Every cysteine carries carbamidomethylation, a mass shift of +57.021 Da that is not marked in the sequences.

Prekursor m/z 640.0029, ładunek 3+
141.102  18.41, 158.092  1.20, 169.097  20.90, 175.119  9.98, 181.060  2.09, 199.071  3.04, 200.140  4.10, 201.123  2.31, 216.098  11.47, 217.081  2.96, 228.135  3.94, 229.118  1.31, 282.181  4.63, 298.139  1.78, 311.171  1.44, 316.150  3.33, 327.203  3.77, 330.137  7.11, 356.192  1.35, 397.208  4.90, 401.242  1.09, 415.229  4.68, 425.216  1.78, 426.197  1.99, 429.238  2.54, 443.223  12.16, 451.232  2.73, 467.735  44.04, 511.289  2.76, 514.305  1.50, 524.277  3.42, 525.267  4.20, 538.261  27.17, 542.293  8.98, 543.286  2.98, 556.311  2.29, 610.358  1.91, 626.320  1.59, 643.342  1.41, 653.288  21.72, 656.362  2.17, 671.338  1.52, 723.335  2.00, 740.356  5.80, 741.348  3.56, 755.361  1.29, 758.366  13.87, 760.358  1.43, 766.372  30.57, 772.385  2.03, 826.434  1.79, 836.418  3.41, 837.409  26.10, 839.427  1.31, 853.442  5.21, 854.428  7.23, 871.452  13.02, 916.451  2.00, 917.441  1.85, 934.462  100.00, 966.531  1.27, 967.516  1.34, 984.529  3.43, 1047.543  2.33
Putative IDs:
- SQNIVTDLLPALDSFER | 99%
Elemental formula: C84H136N22O29
Calculated mass: 1916.9844 Da
Share of listed intensity explained: 93%
Bond coverage: 14 of 16
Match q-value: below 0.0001
Source protein: Protein GrpE (grpE, P15874)
Location: 82-98
Taxon: Bacillus subtilis
Neutral mass: 1916.987 Da
Order taken from the database: S1-Q2, F15-E16
Ions assigned: {"141.102": "internal PA-CO", "158.092": "y1-NH3", "169.097": "internal PA", "175.119": "y1", "199.071": "b2-NH3", "200.140": "internal NI-CO", "201.123": "internal VT", "216.098": "b2", "217.081": "internal TD", "228.135": "internal NI", "229.118": "internal DL", "282.181": "internal LPA", "298.139": "internal VTD-H2O", "316.150": "internal VTD", "327.203": "internal NIV", "330.137": "b3", "356.192": "internal QNI", "397.208": "internal PALD", "415.229": "a4", "425.216": "b4-H2O", "426.197": "b4-NH3", "443.223": "b4", "451.232": "y3", "467.735": "y8(2+)", "524.277": "y9(2+)", "525.267": "b5-NH3", "538.261": "y4", "542.293": "b5", "626.320": "b6-NH3", "643.342": "b6", "653.288": "y5", "740.356": "b7-H2O", "741.348": "b7-NH3", "758.366": "b7", "766.372": "y6", "837.409": "y7", "853.442": "b8-H2O", "854.428": "b8-NH3", "871.452": "b8", "916.451": "y8-H2O", "917.441": "y8-NH3", "934.462": "y8", "966.531": "b9-H2O", "967.516": "b9-NH3", "984.529": "b9", "1047.543": "y9"}

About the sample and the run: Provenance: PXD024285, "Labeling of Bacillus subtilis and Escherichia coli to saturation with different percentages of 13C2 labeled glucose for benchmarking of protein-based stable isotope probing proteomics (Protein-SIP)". Species in the dataset: Escherichia coli and Bacillus subtilis subsp. subtilis 6051-HGW. Cell pellets lysed in SDS/DTT buffer at 95 °C, FASP tryptic digestion; 400-800 ng peptides on C18 precolumn and 50 cm PepMap C18 column, 140 min gradient, Q Exactive Plus, MS1 resolution 70,000, data-dependent MS/MS. The digestion used trypsin. Run on Q Exactive Plus, fragmented with HCD.